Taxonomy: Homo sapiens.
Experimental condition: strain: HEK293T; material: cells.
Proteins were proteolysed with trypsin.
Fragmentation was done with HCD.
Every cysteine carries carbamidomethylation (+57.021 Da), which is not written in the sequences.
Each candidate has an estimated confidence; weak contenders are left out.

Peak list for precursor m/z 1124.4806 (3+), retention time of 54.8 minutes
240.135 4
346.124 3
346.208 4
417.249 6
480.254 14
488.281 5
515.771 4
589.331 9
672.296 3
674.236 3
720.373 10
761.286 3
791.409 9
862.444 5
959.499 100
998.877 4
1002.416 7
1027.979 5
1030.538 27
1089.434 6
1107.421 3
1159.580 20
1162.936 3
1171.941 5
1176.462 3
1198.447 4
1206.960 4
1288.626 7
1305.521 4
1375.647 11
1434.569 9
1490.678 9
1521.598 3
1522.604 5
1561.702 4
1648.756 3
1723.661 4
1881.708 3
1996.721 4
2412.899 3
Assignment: AEKPMDNSESSEESSDSADSEEAPAAMTAAQAK
Conf.: 0.99
Runners-up: none
Mods: none | Chemical formula: C132H211N37O62S2 | Monoisotopic mass: 3370.3937 Da | Error: +7.8 ppm | Measured neutral mass: 3370.420 Da | Order not shown by the fragments: A1-D6, N7-E9, S15-D16, Q31-K33
Explained peaks: 240.14 internal APA, 346.12 internal SEE, 346.21 y3, 417.25 y4, 480.25 y10²⁺, 488.28 y5, 515.77 y11²⁺, 589.33 y6, 672.30 b6, 720.37 y7, 791.41 y8, 862.44 y9, 959.50 y10, 998.88 b19²⁺, 1002.42 b9, 1030.54 y11, 1089.43 b10, 1159.58 y12, 1162.94 b22-NH3²⁺, 1176.46 b11, 1198.45 b23-NH3²⁺, 1206.96 b23²⁺, 1288.63 y13, 1305.52 b12, 1375.65 y14, 1434.57 b13, 1490.68 y15, 1521.60 b14, 1522.60 b14 13C, 1561.70 y16, 1648.76 y17, 1723.66 b16, 1881.71 b18, 1996.72 b19, 2412.90 b23